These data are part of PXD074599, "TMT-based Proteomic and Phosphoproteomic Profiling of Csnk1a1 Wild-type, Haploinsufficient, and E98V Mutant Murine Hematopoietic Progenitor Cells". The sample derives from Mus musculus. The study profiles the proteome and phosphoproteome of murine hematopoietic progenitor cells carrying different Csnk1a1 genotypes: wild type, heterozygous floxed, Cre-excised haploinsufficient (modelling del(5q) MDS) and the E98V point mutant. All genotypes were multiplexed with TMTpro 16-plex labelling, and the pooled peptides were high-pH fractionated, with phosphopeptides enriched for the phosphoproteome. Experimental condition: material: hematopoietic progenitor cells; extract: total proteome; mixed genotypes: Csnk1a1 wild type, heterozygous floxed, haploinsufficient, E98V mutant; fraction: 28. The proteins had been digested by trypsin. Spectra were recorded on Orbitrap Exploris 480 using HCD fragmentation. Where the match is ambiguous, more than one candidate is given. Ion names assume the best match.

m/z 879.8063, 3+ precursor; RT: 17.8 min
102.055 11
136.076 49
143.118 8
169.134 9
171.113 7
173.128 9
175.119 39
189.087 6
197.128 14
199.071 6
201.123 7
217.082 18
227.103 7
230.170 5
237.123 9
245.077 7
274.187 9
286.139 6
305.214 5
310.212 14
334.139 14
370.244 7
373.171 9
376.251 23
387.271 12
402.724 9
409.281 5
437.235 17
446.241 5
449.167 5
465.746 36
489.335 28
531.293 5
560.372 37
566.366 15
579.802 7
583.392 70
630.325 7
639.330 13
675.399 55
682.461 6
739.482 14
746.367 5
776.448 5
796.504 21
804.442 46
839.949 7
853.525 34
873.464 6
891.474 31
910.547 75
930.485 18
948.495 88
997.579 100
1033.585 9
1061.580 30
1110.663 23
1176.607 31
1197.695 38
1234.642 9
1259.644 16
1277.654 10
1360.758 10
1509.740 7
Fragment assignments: 175.12 y1+ +R; 274.19 y2+ +V; 387.27 y3+ +L; 583.39 y5+ +PV; 682.46 y6+ +V; 739.48 y7+ +G; 370.24 y7++; 796.50 y8+ +G; 853.53 y9+ +G; 910.55 y10+ +G; 997.58 y11+ +S; 1110.66 y12+ +L; 1197.70 y13+ +S; 1360.76 y14+ +Y; 376.25 b1+ +[TMTpro]-A; 489.34 b2+ +L; 560.37 b3+ +A; 675.40 b4+ +D; 804.44 b5+ +E; 891.47 b6+ +S; 948.50 b7+ +G; 1061.58 b8+ +L; 1176.61 b9+ +D; 1277.65 b10+ +T; 566.37 y5-NH3+; 873.46 b6-H2O+; 930.49 b7-H2O+; 1259.64 b10-H2O+; 1509.74 b12-H2O+; 776.45 a5+; 1033.59 a8+; 143.12 int GL-CO; 169.13 int VP-CO; 171.11 int GL; 173.13 int SL-CO; 189.09 int ES-CO; 197.13 int VP; 199.07 int ES-H2O; 201.12 int SL; 217.08 int ES; 245.08 int DE; 286.14 int GLD; 310.21 int PVL; 373.17 int SGLD; 409.28 int VPVL; 102.06 Imm-E; 136.08 Imm-Y; 305.21 intact tag
Assignment: [TMTpro]-ALADESGLDTYSLSGGGGVPVLVR (high, 99%)
PTMs: a TMTpro tag on the N-terminus
Chemical formula: C109[13C]7H190N28[15N]2O39
Monoisotopic mass: 2636.3982 Da
Explained intensity: 87%
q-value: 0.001
From protein: Alpha-N-acetylglucosaminidase (Naglu, O88325)
Taxon: Mus musculus
Residues whose order the peaks leave open: P20-V21